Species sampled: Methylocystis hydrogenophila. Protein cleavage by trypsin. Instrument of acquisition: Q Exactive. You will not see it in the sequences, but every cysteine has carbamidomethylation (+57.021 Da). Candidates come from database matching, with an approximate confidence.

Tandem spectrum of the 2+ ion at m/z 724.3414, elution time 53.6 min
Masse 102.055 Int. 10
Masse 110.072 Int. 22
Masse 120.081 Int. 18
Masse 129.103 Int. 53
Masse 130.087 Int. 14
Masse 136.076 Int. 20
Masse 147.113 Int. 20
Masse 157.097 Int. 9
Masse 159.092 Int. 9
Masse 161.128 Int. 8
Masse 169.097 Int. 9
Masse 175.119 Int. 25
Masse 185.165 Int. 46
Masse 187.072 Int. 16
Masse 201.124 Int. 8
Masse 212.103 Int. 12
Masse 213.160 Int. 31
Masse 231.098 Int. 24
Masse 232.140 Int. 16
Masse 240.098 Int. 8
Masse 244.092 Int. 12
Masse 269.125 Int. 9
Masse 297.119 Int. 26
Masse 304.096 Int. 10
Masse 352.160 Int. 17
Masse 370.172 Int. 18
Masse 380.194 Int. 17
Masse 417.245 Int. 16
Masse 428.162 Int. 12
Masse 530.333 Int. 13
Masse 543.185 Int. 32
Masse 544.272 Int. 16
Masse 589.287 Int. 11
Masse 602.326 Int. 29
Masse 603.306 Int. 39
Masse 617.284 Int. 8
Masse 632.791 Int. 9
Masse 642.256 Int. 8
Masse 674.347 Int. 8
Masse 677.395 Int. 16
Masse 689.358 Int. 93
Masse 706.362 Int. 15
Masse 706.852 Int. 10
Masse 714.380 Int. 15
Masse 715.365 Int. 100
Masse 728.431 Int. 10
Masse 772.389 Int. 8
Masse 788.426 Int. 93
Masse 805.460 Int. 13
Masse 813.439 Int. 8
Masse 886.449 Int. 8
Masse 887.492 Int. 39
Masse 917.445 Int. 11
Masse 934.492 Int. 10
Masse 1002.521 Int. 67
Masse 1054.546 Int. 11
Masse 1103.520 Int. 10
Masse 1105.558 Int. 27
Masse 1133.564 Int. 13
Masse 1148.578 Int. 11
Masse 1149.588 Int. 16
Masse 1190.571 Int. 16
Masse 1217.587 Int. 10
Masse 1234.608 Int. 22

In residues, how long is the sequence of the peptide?
It has 15 residues.

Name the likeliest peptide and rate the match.
EGAGMDVVSGGELAR (prob. 0.90)

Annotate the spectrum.
175.119 y1; 602.326 y6; 689.358 y7; 788.426 y8; 887.492 y9; 1002.521 y10; 1133.564 y11; 187.072 b2; 240.098 b3-H2O; 297.119 b4-H2O; 428.162 b5-H2O; 543.185 b6-H2O; 642.256 b7-H2O; 102.055 a1; 244.092 int. GGE; 304.096 int. GMD

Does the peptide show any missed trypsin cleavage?
None.

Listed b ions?
b2.

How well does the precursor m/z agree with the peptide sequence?
Error in ppm: -6.2 (calculated m/z 724.3459).

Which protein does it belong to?
Diaminopimelate decarboxylase (lysA, A0A9W6GRE4, Methylocystis echinoides), residues 74 to 88; the same sequence is also encoded elsewhere (other genes: 1).